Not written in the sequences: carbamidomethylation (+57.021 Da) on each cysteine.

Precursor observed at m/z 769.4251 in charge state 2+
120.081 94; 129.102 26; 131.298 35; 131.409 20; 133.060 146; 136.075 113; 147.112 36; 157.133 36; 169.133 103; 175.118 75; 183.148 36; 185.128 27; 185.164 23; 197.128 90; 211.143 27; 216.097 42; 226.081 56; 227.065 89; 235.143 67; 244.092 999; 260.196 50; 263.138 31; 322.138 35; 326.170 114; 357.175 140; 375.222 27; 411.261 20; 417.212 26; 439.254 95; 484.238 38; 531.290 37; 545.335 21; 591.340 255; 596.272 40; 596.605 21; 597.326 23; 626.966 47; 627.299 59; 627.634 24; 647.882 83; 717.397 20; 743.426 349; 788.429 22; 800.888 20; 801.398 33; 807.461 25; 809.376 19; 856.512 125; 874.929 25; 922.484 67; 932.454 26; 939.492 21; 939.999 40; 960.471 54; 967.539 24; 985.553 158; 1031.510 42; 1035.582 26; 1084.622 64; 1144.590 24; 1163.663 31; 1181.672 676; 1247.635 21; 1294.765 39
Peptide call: DQLPVELPTGIDLK
ID confidence: almost certain
Competing matches: -
Modifications: none
Calculated monoisotopic mass: 1536.8399 Da
Error: -2.8 ppm
Cleavages seen: 9 of 13
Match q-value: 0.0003
Order taken from the database: D1-Q2, P8-I11
Annotated peaks: 129.102 -> y1-H2O; 147.112 -> y1; 169.133 -> int(PV-CO); 183.148 -> int(LP-CO); 197.128 -> int(PV); 211.143 -> int(LP); 216.097 -> a2; 226.081 -> b2-H2O; 227.065 -> b2-NH3; 244.092 -> b2; 260.196 -> y2; 326.170 -> int(PVE); 357.175 -> b3; 375.222 -> y3; 439.254 -> int(LPVE); 484.238 -> int(PTGID); 591.340 -> y11++; 597.326 -> int(PTGIDL); 647.882 -> y12++; 743.426 -> y7; 856.512 -> y8; 967.539 -> y9-H2O; 985.553 -> y9; 1084.622 -> y10; 1163.663 -> y11-H2O; 1181.672 -> y11; 1294.765 -> y12

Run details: Experimental condition: organism: Synechococcus; treatment: cyanophage infection. Peptides were produced with trypsin as the protease. Spectra were recorded on Q Exactive using HCD fragmentation.